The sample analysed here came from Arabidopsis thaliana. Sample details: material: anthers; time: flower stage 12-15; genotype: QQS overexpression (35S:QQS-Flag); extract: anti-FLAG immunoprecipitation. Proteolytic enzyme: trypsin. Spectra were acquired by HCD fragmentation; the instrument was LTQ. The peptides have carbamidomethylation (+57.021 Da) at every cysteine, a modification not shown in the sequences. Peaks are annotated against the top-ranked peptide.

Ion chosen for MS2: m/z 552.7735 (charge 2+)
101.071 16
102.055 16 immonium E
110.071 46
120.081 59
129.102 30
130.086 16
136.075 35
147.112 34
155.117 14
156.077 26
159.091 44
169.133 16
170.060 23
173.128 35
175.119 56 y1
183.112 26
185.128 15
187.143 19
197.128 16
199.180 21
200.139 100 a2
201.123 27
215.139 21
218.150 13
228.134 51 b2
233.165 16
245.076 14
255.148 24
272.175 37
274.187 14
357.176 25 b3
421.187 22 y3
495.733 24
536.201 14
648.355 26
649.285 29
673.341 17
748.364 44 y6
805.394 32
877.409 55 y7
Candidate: NLEVIDMDR - confident, 99%
Modifications: none; Calculated monoisotopic mass: 1103.5281 Da; Bonds covered: 4 of 8